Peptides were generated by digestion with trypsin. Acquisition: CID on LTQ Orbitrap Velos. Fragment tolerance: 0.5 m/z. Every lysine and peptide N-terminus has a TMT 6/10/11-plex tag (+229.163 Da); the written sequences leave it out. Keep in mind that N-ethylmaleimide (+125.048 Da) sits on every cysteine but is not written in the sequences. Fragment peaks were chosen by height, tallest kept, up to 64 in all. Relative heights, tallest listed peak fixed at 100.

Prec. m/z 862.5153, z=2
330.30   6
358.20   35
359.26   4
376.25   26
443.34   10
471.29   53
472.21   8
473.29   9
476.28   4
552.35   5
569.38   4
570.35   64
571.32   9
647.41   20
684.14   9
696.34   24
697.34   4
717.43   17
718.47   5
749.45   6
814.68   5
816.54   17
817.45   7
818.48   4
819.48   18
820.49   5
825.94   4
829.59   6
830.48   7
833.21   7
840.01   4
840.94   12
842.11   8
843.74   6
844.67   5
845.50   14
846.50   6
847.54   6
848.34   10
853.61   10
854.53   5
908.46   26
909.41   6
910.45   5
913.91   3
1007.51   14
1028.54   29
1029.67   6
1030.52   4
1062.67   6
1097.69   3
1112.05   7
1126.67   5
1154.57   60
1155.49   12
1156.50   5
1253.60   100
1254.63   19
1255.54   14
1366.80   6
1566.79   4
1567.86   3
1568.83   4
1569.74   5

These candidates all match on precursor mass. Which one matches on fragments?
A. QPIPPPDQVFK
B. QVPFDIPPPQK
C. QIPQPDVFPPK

Answer: C

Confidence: high, 99%
What each peak is: y1 +K at 376.25, y2 +P at 473.29, y3 +P at 570.35, y4 +F at 717.43, y5 +V at 816.54, y7 +PD at 1028.54, y9 +PQ at 1253.60, y10 +I at 1366.80, y10^2 at 684.14, b1 +Q at 358.20, b2 +I at 471.29, b4 +PQ at 696.34, b6 +PD at 908.46, b7 +V at 1007.51, b8 +F at 1154.57, y3-18 at 552.35, a1 at 330.30, a2 at 443.34, a8 at 1126.67, p-18^2 at 853.61, b2 M+1 at 472.21, y3 M+1 at 571.32, b4 M+1 at 697.34, y4 M+1 at 718.47, y5 M+1 at 817.45, b6 M+1 at 909.41, y7 M+1 at 1029.67, b8 M+1 at 1155.49, y9 M+1 at 1254.63